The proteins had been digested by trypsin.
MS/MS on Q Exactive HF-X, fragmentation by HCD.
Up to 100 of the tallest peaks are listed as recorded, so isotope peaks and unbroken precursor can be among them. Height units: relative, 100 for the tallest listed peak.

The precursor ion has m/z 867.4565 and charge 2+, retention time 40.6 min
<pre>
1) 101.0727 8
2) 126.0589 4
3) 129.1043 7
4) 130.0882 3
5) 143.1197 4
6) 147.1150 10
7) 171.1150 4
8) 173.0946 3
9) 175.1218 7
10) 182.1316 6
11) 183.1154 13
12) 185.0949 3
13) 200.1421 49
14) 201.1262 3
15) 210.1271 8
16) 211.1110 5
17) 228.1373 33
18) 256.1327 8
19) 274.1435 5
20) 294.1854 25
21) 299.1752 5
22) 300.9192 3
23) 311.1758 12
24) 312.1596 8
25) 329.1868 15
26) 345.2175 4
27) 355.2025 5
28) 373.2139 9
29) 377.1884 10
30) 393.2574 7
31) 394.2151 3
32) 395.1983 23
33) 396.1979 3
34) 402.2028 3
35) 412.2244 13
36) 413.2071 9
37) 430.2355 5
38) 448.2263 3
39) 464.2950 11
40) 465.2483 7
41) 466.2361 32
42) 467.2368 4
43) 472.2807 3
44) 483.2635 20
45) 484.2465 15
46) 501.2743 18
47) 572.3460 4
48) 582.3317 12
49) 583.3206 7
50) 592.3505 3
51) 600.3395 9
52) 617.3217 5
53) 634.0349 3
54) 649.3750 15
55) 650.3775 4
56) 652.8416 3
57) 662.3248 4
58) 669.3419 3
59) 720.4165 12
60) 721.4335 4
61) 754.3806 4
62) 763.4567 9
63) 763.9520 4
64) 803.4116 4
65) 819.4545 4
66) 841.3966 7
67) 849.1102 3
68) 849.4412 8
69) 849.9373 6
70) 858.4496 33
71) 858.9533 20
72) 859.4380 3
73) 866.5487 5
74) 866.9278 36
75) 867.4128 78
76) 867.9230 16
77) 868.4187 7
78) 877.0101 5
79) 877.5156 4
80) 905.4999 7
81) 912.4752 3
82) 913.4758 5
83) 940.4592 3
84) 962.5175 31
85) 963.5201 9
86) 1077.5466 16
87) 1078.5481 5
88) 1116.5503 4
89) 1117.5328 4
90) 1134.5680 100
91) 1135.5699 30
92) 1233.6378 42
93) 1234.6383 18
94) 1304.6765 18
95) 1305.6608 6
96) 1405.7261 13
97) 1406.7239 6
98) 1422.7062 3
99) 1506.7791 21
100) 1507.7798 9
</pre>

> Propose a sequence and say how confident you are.
QVTTAVGDGGQAGQAVFK
Confidence in the match: near certain

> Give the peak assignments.
147.1150 = y1 +K, 294.1854 = y2 +F, 393.2574 = y3 +V, 464.2950 = y4 +A, 592.3505 = y5 +Q, 649.3750 = y6 +G, 720.4165 = y7 +A, 905.4999 = y9 +GQ, 962.5175 = y10 +G, 1077.5466 = y11 +D, 1134.5680 = y12 +G, 1233.6378 = y13 +V, 617.3217 = y13++, 1304.6765 = y14 +A, 652.8416 = y14++, 1405.7261 = y15 +T, 1506.7791 = y16 +T, 228.1373 = b2 +QV, 329.1868 = b3 +T, 430.2355 = b4 +T, 501.2743 = b5 +A, 600.3395 = b6 +V, 129.1043 = y1-H2O, 130.0882 = y1-NH3, 1116.5503 = y12-H2O, 1117.5328 = y12-NH3, 210.1271 = b2-H2O, 211.1110 = b2-NH3, 311.1758 = b3-H2O, 312.1596 = b3-NH3, 412.2244 = b4-H2O, 413.2071 = b4-NH3, 483.2635 = b5-H2O, 484.2465 = b5-NH3, 582.3317 = b6-H2O, 583.3206 = b6-NH3, 754.3806 = b8-H2O, 1422.7062 = b16-H2O, 101.0727 = a1, 200.1421 = a2, 572.3460 = a6, 858.4496 = parent-H2O++, 143.1197 = internal AV-CO, 171.1150 = internal AV, 173.0946 = internal TA, 183.1154 = internal VT-H2O, 201.1262 = internal VT, 256.1327 = internal TTA-H2O, 274.1435 = internal TTA, 299.1752 = internal QAV, 373.2139 = internal VTTA, 650.3775 = y6 M+1, 858.9533 = parent-H2O++ M+1, 963.5201 = y10 M+1, 1078.5481 = y11 M+1, 1135.5699 = y12 M+1, 1234.6383 = y13 M+1, 1406.7239 = y15 M+1, 1507.7798 = y16 M+1